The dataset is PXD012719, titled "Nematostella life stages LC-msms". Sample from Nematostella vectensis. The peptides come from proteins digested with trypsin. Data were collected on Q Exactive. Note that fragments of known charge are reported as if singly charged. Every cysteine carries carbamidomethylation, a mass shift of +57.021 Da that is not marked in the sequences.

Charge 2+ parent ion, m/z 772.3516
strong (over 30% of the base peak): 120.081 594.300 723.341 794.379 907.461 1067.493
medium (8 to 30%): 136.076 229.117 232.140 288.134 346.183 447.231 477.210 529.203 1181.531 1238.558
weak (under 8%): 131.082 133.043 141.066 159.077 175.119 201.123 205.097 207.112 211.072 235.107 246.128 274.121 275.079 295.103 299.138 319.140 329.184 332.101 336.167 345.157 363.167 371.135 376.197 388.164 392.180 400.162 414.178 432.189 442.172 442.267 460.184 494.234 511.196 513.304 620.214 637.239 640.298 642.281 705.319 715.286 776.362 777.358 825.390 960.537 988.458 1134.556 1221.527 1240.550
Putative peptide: ASFGNCLAEFTNGR (confidence 99%)
Calculated mass: 1542.6885 Da; Mass error: +0.1 ppm; Intensity explained: 82%; Cleavages seen: 12 of 13; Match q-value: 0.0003; Precursor neutral mass: 1542.689 Da
Peaks accounted for:
- 120.081: immonium F
- 131.082: a2
- 133.043: immonium C(cam)
- 141.066: b2-H2O
- 159.077: b2
- 175.119: y1
- 205.097: int(FG)
- 207.112: int(SF-CO)
- 232.140: y2
- 235.107: int(SF)
- 246.128: int(CL-CO)
- 274.121: int(CL)
- 275.079: int(NC)
- 288.134: b3-H2O
- 319.140: int(FGN)
- 332.101: int(GNC)
- 345.157: b4-H2O
- 346.183: y3
- 363.167: b4
- 388.164: int(NCL)
- 447.231: y4
- 460.184: b5-NH3
- 477.210: b5
- 594.300: y5
- 620.214: b6-NH3
- 637.239: b6
- 723.341: y6
- 776.362: y7-H2O
- 777.358: y7-NH3
- 794.379: y7
- 907.461: y8
- 1067.493: y9
- 1181.531: y10
- 1221.527: y11-NH3
- 1238.558: y11